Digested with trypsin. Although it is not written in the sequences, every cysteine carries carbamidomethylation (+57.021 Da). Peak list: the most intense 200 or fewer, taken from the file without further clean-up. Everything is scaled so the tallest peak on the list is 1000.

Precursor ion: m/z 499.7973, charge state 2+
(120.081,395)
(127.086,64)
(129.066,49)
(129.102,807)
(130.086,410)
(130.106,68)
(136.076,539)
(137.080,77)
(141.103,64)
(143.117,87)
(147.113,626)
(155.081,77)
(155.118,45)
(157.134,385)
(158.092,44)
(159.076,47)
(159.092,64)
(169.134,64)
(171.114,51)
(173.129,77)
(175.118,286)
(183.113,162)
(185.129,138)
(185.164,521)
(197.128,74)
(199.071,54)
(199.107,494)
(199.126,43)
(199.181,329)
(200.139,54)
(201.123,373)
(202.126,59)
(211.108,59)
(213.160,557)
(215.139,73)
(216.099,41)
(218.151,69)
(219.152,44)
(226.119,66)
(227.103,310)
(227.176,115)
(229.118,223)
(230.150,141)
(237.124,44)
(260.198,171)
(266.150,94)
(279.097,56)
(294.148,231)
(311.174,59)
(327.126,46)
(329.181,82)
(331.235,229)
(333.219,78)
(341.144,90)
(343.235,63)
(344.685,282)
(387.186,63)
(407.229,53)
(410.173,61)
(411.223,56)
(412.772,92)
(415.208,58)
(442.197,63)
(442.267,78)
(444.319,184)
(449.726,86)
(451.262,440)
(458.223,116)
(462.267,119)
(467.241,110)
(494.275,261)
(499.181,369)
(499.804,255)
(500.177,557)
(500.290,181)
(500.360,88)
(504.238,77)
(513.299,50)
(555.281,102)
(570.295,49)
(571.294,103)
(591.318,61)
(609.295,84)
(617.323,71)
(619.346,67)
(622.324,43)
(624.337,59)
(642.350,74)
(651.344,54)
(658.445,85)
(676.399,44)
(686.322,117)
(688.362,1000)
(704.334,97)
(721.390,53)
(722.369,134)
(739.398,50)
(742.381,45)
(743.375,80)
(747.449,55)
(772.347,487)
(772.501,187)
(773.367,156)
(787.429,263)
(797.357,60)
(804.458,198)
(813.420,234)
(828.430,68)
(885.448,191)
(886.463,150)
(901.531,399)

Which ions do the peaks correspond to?
y1-H2O = 129.102; y1 = 147.113; a2 = 199.107; y8^2+ = 451.262; y1-NH3 = 130.086; y8 = 901.531; b2 = 227.103; y3 = 331.235; y7 = 772.501; y4 = 444.319; y2 = 260.198; b7-NH3 = 722.369; int(ENTL) = 458.223; b5 = 555.281; b3 = 341.144; y6 = 658.445; int(NTL) = 329.181; y8-H2O^2+ = 442.267; y1-H2O isotope = 130.106; b4 = 442.197; int(NTL-H2O) = 311.174; b6-NH3 = 651.344; b7-H2O = 721.390; b7 = 739.398

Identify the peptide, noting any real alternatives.
- PENTLLALK: 0.99

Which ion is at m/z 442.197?
The peak at m/z 442.197 is the ion b4, which here means the first 4 residues (PENT), charge 1+.